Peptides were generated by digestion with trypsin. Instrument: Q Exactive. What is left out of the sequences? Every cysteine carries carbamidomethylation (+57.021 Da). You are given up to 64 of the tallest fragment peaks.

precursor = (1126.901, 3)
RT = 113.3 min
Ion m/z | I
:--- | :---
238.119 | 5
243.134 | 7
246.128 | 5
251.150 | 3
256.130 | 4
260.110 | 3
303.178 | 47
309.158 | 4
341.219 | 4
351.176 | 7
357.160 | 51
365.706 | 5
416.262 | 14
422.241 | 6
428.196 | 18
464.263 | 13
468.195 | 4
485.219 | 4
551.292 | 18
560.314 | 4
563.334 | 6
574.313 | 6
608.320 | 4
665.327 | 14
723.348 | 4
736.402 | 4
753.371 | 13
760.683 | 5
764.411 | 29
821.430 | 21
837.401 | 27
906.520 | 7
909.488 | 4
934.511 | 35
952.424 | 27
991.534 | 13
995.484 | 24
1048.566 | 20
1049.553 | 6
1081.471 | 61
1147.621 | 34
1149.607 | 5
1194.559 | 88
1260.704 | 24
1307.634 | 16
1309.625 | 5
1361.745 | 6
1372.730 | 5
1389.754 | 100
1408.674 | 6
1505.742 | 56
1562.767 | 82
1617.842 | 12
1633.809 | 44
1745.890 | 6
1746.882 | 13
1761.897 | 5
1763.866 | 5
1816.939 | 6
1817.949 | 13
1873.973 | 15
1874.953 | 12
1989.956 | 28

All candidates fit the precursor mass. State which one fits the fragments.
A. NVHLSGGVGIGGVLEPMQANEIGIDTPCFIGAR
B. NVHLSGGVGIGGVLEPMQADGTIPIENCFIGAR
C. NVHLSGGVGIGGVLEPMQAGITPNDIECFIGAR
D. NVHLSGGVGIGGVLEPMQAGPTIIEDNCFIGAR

The answer is D. The counts of b and y ions that match are 26 for A, 27 for B, 30 for C and 35 for D.

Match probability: 0.99
Ion assignments:
int GPT-H2O	238.12
int LE	243.13
int HL	251.15
int GPT	256.13
y3	303.18
b3	351.18
int PMQ	357.16
y4	416.26
int PMQA	428.20
b4	464.26
int PMQAG	485.22
b5	551.29
y5	563.33
b13²⁺	574.31
b6	608.32
b7	665.33
y6	723.35
y13²⁺	753.37
b8	764.41
b9	821.43
y7	837.40
a10	906.52
b10	934.51
y8	952.42
b11	991.53
y18²⁺	995.48
b12	1048.57
y9	1081.47
b13	1147.62
b24²⁺	1149.61
y10	1194.56
b14	1260.70
y11	1307.63
a15	1361.75
b15-NH3	1372.73
b15	1389.75
y12	1408.67
y13	1505.74
y14	1562.77
b17	1617.84
y15	1633.81
b18	1745.89
b19	1816.94
b19 M+1	1817.95
b20	1873.97
y18	1989.96